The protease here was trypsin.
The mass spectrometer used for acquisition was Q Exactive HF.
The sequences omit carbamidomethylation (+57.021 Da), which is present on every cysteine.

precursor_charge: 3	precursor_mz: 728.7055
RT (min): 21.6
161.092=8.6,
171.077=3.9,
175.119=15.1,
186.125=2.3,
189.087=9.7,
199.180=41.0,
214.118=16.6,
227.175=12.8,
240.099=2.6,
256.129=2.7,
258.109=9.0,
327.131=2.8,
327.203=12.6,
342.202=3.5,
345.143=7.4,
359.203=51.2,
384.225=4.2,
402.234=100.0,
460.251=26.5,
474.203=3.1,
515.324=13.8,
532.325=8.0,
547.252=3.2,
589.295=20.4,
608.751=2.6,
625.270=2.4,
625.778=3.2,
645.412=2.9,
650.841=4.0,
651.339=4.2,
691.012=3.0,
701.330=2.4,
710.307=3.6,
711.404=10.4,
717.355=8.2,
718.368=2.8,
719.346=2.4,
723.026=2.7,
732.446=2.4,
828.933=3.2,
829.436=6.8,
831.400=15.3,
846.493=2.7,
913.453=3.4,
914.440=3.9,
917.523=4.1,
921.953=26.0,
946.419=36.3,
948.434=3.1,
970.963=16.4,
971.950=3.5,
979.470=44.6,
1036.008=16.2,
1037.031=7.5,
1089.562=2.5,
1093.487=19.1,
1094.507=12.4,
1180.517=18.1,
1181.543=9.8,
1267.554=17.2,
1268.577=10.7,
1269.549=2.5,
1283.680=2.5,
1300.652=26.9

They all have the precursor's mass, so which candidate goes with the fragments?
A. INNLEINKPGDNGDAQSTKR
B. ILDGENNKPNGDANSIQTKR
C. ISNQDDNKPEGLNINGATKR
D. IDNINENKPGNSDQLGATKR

ILDGENNKPNGDANSIQTKR, choice B. The number of matched b and y ions is 3 for A, 15 for B, 3 for C and 5 for D.

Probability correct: 0.99
Assignments: 175.119 -> y1; 199.180 -> a2; 227.175 -> b2; 342.202 -> b3; 532.325 -> y4; 625.778 -> b12-NH3++; 645.412 -> y5; 650.841 -> y12++; 651.339 -> y12++ isotope; 691.012 -> y19+++; 723.026 -> parent-NH3+++; 732.446 -> y6; 828.933 -> y15++; 829.436 -> y7-NH3; 846.493 -> y7; 913.453 -> y17-NH3++; 917.523 -> y8; 921.953 -> y17++; 970.963 -> y18-NH3++; 979.470 -> y18++; 1036.008 -> y19++; 1089.562 -> y10; 1300.652 -> y12